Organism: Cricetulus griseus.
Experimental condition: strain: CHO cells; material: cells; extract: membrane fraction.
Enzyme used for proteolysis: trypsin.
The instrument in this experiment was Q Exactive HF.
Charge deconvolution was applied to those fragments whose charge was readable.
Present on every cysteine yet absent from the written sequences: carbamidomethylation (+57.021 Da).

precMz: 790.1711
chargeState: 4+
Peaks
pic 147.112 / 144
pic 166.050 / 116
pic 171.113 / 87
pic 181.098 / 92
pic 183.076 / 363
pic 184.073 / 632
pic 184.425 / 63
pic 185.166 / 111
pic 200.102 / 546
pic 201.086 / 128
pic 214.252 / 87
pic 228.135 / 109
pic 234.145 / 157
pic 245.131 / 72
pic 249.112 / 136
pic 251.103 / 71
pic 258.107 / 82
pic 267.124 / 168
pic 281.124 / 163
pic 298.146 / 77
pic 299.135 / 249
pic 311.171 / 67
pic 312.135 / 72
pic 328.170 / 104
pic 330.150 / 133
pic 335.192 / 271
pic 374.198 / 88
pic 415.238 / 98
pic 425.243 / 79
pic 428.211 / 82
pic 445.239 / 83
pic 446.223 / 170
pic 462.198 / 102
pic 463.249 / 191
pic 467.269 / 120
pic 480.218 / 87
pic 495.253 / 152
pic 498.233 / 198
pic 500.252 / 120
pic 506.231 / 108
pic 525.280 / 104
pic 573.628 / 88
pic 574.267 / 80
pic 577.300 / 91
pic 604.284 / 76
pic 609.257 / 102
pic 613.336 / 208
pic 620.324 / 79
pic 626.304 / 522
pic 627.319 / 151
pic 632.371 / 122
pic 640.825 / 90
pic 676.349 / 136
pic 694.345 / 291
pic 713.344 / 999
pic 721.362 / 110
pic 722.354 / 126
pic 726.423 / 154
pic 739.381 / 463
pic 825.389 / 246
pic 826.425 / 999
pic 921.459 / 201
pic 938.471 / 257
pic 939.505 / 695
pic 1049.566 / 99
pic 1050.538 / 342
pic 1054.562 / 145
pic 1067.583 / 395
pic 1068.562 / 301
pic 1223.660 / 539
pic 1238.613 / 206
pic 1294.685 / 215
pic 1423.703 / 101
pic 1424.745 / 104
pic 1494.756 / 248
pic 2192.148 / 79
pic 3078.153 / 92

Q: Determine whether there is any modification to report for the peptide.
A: Modifications to report: none.

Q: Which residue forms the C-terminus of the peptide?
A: K = lysine.

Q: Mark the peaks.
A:
- y_1 +K, 147.11
- y_2 +S, 234.15
- y_3 +T, 335.19
- y_4 +Q, 463.25
- y_5 +Y, 626.30
- y_6 +S, 713.34
- y_7 +L, 826.43
- y_8 +L, 939.51
- y_9 +Q, 1067.58
- y_11 +GV, 1223.66
- y_12 +A, 1294.69
- y_14 +AE, 1494.76
- b_2 +AQ, 200.10
- b_5 +PSN, 498.23
- b_7 +PV, 694.35
- b_8 +M, 825.39
- b_9 +L, 938.47
- y_4-H2O, 445.24
- y_4-NH3, 446.22
- y_9-H2O, 1049.57
- y_9-NH3, 1050.54
- y_9-H2O++, 525.28
- y_14-NH3++, 739.38
- b_2-NH3, 183.08
- b_5-H2O, 480.22
- b_7-H2O, 676.35
- b_9-NH3, 921.46
- int IG, 171.11
- int AE, 201.09
- int VQ, 228.14
- int ML, 245.13
- int SY, 251.10
- int EAG, 258.11
- int PSN-H2O, 281.12
- int PSN, 299.14
- int NPV, 311.17
- int PVM, 328.17
- int MIGL, 415.24
- int PSNPV, 495.25
- int PTMIG, 500.25
- int PTMIGL, 613.34

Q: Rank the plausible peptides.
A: AQPSNPVMLPTMIGLLAEAGVQLLSYQTSK
ID confidence: 0.99

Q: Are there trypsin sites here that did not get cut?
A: Count: 0.